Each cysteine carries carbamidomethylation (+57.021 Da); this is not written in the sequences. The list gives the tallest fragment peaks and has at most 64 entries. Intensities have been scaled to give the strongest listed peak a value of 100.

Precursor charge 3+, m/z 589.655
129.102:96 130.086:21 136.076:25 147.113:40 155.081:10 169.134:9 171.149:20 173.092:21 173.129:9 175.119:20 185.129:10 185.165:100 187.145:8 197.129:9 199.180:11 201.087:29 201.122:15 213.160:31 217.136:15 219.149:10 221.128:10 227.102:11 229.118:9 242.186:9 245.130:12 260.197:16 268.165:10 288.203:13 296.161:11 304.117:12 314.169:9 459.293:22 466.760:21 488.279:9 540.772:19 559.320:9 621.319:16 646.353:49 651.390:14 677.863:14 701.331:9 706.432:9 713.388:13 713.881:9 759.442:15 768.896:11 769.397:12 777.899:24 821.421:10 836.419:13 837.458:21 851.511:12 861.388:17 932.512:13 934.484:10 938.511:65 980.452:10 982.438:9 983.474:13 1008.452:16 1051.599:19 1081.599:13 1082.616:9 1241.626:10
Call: LVEALCTEHNINLLK
Confidence: 99%
Alternatives: nothing close
Formula: C77H131N21O24S
Calculated monoisotopic mass: 1765.9397 Da
Cleavages seen: 8 of 14
Assigned peaks:
129.102 96 y1-H2O+
130.086 21 y1-NH3+
136.076 25 ?
147.113 40 y1+
155.081 10 ?
169.134 9 ?
171.149 20 ?
173.092 21 ?
173.129 9 ?
175.119 20 ?
185.129 10 ?
185.165 100 a2+
187.145 8 y3++
197.129 9 ?
199.180 11 ?
201.087 29 ?
201.122 15 ?
213.160 31 b2+
217.136 15 ?
219.149 10 ?
221.128 10 ?
227.102 11 ?
229.118 9 ?
242.186 9 y2-H2O+
245.130 12 ?
260.197 16 y2+
268.165 10 ?
288.203 13 ?
296.161 11 EAL-H2O internal
304.117 12 ?
314.169 9 EAL internal
459.293 22 ?
466.760 21 ?
488.279 9 ?
540.772 19 ?
559.320 9 ?
621.319 16 y10++
646.353 49 ?
651.390 14 ?
677.863 14 y11++
701.331 9 ?
706.432 9 ?
713.388 13 ?
713.881 9 ?
759.442 15 ?
768.896 11 y13-H2O++
769.397 12 b7-H2O+
777.899 24 y13++
821.421 10 ?
836.419 13 ?
837.458 21 ?
851.511 12 y7+
861.388 17 ?
932.512 13 ?
934.484 10 ?
938.511 65 ?
980.452 10 ?
982.438 9 ?
983.474 13 ?
1008.452 16 ?
1051.599 19 ?
1081.599 13 y9+
1082.616 9 ?
1241.626 10 y10+

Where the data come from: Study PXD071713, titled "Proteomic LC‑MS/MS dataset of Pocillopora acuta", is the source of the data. The specimen is from Pocillopora acuta. Protein cleavage by trypsin. For these measurements the instrument was Q Exactive HF and fragmentation was done by HCD.